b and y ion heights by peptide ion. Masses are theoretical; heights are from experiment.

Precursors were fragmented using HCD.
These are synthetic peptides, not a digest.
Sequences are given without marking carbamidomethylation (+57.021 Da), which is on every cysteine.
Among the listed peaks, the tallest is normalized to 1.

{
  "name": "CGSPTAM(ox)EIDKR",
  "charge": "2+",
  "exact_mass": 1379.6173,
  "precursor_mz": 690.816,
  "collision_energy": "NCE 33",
  "masses": [175.119,218.059,303.214,305.091,418.241,531.325,538.774,582.290,660.367,807.403,878.440,979.488,1076.541,1163.573],
  "heights": [0.25,0.36,1.00,0.78,0.13,0.11,0.80,0.18,0.07,0.13,0.17,0.11,0.53,0.08],
  "ion": ["y1","b2","y2","b3","y3","y4","y9^2","y10^2","y5","y6","y7","y8","y9","y10"]
}

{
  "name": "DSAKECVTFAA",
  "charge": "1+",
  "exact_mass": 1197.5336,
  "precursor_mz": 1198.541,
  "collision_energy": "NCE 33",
  "masses": [203.066,274.103,402.198,531.241,691.272,790.340,891.388,925.445,1038.456,1109.493],
  "heights": [0.08,0.07,0.24,1.00,0.76,0.42,0.19,0.09,0.14,0.13],
  "ion": ["b2","b3","b4","b5","b6","b7","b8","y8","b9","b10"]
}

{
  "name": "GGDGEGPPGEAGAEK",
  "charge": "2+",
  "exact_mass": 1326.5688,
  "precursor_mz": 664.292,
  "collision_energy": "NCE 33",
  "masses": [115.050,147.113,230.077,276.155,287.099,347.193,404.214,416.141,428.214,456.725,473.163,475.251,604.294,661.315,758.368,855.421,912.442,1041.485,1098.506],
  "heights": [0.07,0.10,0.14,0.05,0.18,0.02,0.12,0.14,0.24,0.06,0.09,0.15,0.03,0.16,0.38,0.78,1.00,0.06,0.05],
  "ion": ["b2","y1","b3","y2","b4","y3","y4","b5","y9^2","y10^2","b6","y5","y6","y7","y8","y9","y10","y11","y12"]
}

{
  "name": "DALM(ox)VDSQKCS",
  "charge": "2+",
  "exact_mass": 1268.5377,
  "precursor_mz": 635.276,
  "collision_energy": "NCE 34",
  "masses": [106.050,187.071,266.081,300.155,394.175,412.184,447.191,485.702,502.740,522.234,542.244,546.259,609.266,661.286,724.293,748.318,823.361,876.377,970.397,1083.481,1164.502],
  "heights": [0.09,0.58,0.61,1.00,0.56,0.07,0.61,0.07,0.01,0.08,0.08,0.09,0.26,0.03,0.47,0.02,0.42,0.02,0.23,0.02,0.01],
  "ion": ["y1","b2","y2","b3","y3","y7^2","b4","y8^2","b9^2","y4","y9^2","b5","y5","b6","y6","b7","y7","b8","y8","y9","b10"]
}

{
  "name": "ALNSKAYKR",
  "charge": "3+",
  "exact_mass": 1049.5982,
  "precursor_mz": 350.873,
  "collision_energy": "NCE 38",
  "masses": [175.119,185.128,269.161,303.214,333.208,376.724,433.746,466.277,537.314,665.409,752.441],
  "heights": [1.00,0.03,0.05,0.15,0.07,0.09,0.02,0.31,0.94,0.17,0.17],
  "ion": ["y1","b2","y4^2","y2","y5^2","y6^2","y7^2","y3","y4","y5","y6"]
}

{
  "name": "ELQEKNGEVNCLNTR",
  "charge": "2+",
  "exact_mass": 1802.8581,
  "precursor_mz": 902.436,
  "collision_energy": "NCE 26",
  "masses": [371.193,390.210,652.822,663.324,717.344,742.373,777.367,781.373,837.915,876.436,1062.500,1176.543,1304.638,1433.680],
  "heights": [0.23,0.19,0.18,0.26,0.24,0.24,0.42,0.68,0.21,0.25,0.71,1.00,0.25,0.42],
  "ion": ["b3","y3","y11^2","y5","y12^2","b6","y6","y13^2","y14^2","y7","y9","y10","y11","y12"]
}

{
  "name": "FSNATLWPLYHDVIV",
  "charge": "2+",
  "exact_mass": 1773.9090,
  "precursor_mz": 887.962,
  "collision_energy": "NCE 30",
  "masses": [231.170,235.108,349.151,420.188,521.235,582.325,634.320,745.388,820.399,955.525,1141.604,1254.688,1355.736,1544.753],
  "heights": [0.24,0.21,0.27,0.25,0.19,0.36,0.18,0.17,0.16,1.00,0.68,0.19,0.23,0.15],
  "ion": ["y2","b2","b3","b4","b5","y5","b6","y6","b7","y8","y9","y10","y11","b13"]
}

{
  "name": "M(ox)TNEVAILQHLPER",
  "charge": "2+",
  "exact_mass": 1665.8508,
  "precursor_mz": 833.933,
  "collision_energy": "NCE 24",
  "masses": [175.119,249.090,363.133,401.214,492.176,514.298,591.244,651.357,662.281,709.891,760.415,775.365,779.416,888.450,892.500,1005.584,1076.621,1153.567,1175.690,1266.651,1304.732,1418.775],
  "heights": [0.20,0.22,0.07,0.90,0.34,0.33,0.17,0.37,0.18,0.21,0.09,0.15,0.42,0.10,0.60,0.39,1.00,0.14,0.34,0.49,0.08,0.14],
  "ion": ["y1","b2","b3","y3","b4","y4","b5","y5","b6","y12^2","y13^2","b7","y6","b8","y7","y8","y9","b10","y10","b11","y11","y12"]
}